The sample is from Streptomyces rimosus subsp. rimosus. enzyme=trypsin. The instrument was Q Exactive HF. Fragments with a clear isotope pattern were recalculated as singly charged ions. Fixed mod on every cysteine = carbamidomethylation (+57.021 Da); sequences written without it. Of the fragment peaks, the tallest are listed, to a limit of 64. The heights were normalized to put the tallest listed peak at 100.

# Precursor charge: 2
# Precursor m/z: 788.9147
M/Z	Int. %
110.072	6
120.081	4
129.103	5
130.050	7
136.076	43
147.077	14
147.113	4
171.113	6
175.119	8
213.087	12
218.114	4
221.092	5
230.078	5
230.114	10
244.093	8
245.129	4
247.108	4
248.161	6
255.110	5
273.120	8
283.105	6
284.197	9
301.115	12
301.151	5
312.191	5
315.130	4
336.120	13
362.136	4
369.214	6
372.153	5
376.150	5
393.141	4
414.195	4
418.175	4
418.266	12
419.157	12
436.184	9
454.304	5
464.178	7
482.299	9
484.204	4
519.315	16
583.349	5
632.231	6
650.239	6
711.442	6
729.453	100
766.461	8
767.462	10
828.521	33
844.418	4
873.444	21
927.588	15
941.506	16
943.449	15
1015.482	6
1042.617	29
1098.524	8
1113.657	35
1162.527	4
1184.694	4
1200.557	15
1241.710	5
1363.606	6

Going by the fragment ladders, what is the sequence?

Precursor record: m/z 788.9147 | charge 2+ | neutral mass 1575.815 Da.

y ladder, read from the C-terminal end, beginning with water plus a proton (19.018):
y1 147.113: +128.095 = K
y2 248.161: +101.048 = T
y4 418.266: +170.105 = a gap that may be A + V, or G + L/I (this step gives no order)
y5 519.315: +101.049 = T
y7 729.453: +210.138 = a gap that may be L/I + P (this step gives no order)
y8 828.521: +99.068 = V
y9 927.588: +99.067 = V
y10 1042.617: +115.029 = D
y11 1113.657: +71.040 = A
y12 1184.694: +71.037 = A
y13 1241.710: +57.016 = G
From the last y ion to the intact peptide (MH+): 335.11 = an unresolved gap

b series from the N-terminal end, starting value H+ (1.007):
b2 221.092: +220.085 = a gap that may be G + Y (this step gives no order)
b3 336.120: +115.028 = D
b4 393.141: +57.021 = G
b5 464.178: +71.037 = A
b ion 650.239: +186.061 = a gap that may be W, or A + D, or E + G (this step gives no order)

Sequence with mass gaps: [220.085 Da]DGAADVV[210.138 Da]T[170.105 Da]TK.

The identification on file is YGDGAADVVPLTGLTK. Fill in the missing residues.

- YG: calculated 220.085, observed 220.085
- PL: calculated 210.137, observed 210.138
- GL: calculated 170.106, observed 170.105
Peptide mass: 1575.814 Da (calculated).

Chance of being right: 99%
Marked peaks: y1-H2O = 129.103, Y immonium = 136.076, y1 = 147.113, int GL = 171.113, b2 = 221.092, int GDG = 230.078, int DGA = 244.093, y2 = 248.161, int GDGA = 301.115, int PLT = 312.191, int DGAA = 315.130, b3 = 336.120, int PLTG = 369.214, b4 = 393.141, y4 = 418.266, a5 = 436.184, b5 = 464.178, int PLTGL = 482.299, y5 = 519.315, int PLTGLT = 583.349, b7-H2O = 632.231, b7 = 650.239, y7-H2O = 711.442, y7 = 729.453, y8 = 828.521, y9 = 927.588, y10 = 1042.617, y11 = 1113.657, y12 = 1184.694, y13 = 1241.710